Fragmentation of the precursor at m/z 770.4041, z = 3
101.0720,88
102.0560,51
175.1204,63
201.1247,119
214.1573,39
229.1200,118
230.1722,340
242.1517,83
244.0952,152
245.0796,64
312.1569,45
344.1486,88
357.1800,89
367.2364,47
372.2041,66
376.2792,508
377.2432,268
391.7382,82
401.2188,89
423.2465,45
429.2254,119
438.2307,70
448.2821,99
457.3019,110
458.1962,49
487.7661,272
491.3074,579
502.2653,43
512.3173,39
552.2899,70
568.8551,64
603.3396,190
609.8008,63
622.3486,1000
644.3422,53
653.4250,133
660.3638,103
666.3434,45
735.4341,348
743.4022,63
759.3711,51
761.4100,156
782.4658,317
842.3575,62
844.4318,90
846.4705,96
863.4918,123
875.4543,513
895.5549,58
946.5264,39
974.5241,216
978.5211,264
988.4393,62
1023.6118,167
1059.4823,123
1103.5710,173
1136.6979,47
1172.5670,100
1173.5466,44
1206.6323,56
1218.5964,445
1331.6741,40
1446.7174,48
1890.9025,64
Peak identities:
| m/z | ion |
|---|---|
| 376.2792 | y1+ +K[+229.1629] |
| 491.3074 | y2+ +D |
| 622.3486 | y3+ +M |
| 735.4341 | y4+ +L |
| 863.4918 | y5+ +Q |
| 978.5211 | y6+ +D |
| 1206.6323 | y8+ +DI |
| 377.2432 | b1+ +[+229.1629]-F |
| 603.3396 | b3+ +PE |
| 660.3638 | b4+ +G |
| 761.4100 | b5+ +T |
| 875.4543 | b6+ +N |
| 974.5241 | b7+ +V |
| 1103.5710 | b8+ +E |
| 1218.5964 | b9+ +D |
| 1331.6741 | b10+ +I |
| 1446.7174 | b11+ +D |
| 846.4705 | y5-NH3+ |
| 423.2465 | y5-H2O++ |
| 743.4022 | b5-H2O+ |
| 946.5264 | a7+ |
| 201.1247 | int. VE-CO |
| 214.1573 | int. QL-CO |
| 229.1200 | int. VE |
| 242.1517 | int. QL |
| 244.0952 | int. DQ |
| 245.0796 | int. ED |
| 344.1486 | int. VED |
| 357.1800 | int. IDQ |
| 101.0720 | immonium Q |
| 102.0560 | immonium E |
| 230.1722 | whole tag |
Suggested sequence: [+229.1629]-FPEGTNVEDIDQLMDK[+229.1629]
Certainty: near certain, 99%
Not ruled out: none found
Mods: a TMT 6/10/11-plex tag on the N-terminus and a TMT 6/10/11-plex tag on K16; Chemical formula: C95[13C]8H163N21[15N]2O34S; Calculated mass: 2308.1663 Da; Precursor mass error: +10.5 ppm; Neutral mass: 2308.190 Da

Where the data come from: The peptides result from digestion with trypsin. Fragmented using HCD.